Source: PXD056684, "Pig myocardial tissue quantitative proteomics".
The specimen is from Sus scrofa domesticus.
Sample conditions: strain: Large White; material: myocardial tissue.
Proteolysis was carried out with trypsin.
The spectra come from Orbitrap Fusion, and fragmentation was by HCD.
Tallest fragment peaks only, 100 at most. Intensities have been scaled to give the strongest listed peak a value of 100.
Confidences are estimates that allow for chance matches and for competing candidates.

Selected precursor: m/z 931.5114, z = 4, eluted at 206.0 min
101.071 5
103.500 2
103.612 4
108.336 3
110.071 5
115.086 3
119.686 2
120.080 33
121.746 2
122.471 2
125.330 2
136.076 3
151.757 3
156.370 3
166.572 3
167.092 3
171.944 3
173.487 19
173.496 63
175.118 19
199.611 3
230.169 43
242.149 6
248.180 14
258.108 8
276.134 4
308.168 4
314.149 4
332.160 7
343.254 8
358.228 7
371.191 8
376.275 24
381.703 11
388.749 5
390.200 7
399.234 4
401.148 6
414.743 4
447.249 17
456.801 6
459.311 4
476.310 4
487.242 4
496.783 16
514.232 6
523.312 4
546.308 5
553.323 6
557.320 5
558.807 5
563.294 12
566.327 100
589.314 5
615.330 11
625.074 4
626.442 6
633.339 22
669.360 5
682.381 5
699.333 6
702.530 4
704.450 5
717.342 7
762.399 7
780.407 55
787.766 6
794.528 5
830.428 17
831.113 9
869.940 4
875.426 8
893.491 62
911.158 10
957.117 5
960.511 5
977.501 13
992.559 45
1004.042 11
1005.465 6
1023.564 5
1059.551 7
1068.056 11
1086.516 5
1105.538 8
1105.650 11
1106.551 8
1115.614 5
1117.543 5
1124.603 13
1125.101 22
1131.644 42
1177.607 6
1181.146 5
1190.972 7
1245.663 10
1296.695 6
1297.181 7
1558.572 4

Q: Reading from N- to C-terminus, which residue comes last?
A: It is arginine (R).

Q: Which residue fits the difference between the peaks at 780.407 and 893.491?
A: The peaks are 113.084 apart, matching leucine or isoleucine (L/I) with residue mass 113.084.

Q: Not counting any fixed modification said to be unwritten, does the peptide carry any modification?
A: Yes, as follows: a TMT 6/10/11-plex tag on the N-terminus, a TMT 6/10/11-plex tag on K17 and a TMT 6/10/11-plex tag on K22.

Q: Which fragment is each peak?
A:
| m/z | ion |
|---|---|
| 175.118 | y1 +R |
| 563.294 | y5 |
| 1131.644 | y8 +PNK[TMT6plex] |
| 566.327 | y8++ |
| 669.360 | y14+++ |
| 1068.056 | y15++ +E |
| 1124.603 | y16++ +L |
| 1181.146 | y17++ +I |
| 787.766 | y17+++ |
| 1245.663 | y18++ +E |
| 911.158 | y20+++ +LQ |
| 358.228 | b1 +[TMT6plex]-Q |
| 546.308 | b3 +ST |
| 633.339 | b4 +S |
| 780.407 | b5 +F |
| 893.491 | b6 +L |
| 992.559 | b7 +V |
| 1105.650 | b8 +L |
| 1296.695 | b19++ |
| 1115.614 | b24+++ |
| 557.320 | y8-H2O++ |
| 1059.551 | y15-NH3++ |
| 615.330 | b4-H2O |
| 762.399 | b5-H2O |
| 242.149 | internal LQ |
| 258.108 | internal QE |
| 371.191 | internal LQE |
| 101.071 | immonium Q |
| 120.080 | immonium F |
| 230.169 | intact tag |
| 1125.101 | y16++ 13C |

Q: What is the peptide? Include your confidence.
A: [TMT6plex]-QSTSFLVLQEILESEEK[TMT6plex]GDPNK[TMT6plex]PSGFR
How sure: 99%

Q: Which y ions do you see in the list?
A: y1, y5, y8, y14, y15, y16, y17, y18 and y20.